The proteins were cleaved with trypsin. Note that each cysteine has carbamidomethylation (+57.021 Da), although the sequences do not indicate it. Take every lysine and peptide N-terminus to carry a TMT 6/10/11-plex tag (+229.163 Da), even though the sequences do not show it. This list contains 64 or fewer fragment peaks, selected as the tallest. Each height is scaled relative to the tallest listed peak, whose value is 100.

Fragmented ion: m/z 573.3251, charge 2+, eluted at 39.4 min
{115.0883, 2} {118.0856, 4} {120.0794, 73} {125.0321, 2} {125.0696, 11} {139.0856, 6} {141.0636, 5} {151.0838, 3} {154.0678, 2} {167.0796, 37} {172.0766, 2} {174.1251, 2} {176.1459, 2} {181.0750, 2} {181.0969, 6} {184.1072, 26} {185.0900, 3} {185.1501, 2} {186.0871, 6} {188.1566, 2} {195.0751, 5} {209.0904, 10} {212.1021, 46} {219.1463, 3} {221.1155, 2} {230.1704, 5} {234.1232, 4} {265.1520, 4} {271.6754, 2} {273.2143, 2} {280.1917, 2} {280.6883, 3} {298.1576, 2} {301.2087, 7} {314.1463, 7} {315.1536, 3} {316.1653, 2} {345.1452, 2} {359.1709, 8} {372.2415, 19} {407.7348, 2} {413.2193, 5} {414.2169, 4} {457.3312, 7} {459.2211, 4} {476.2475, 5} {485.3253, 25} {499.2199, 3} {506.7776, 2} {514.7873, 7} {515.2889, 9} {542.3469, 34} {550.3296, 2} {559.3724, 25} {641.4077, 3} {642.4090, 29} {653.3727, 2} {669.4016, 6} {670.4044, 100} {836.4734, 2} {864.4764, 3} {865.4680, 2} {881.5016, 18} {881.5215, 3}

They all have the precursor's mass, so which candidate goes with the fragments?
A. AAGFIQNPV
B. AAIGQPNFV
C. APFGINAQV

B
Tally of matched b and y ions: 3 for A, 9 for B and 2 for C.

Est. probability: 0.99
Interpreted peaks: y1 (118.0856) | y2 (265.1520) | y4 (476.2475) | b1 (301.2087) | b2 (372.2415) | b3 (485.3253) | b4 (542.3469) | b5 (670.4044) | b7 (881.5016) | y4-NH3 (459.2211) | b5-NH3 (653.3727) | b7-NH3 (864.4764) | a1 (273.2143) | a3 (457.3312) | a5 (642.4090) | internal PN-CO (184.1072) | internal GQ (186.0871) | internal PN (212.1021) | internal PNF (359.1709) | imm(F) (120.0794) | cleaved tag (230.1704)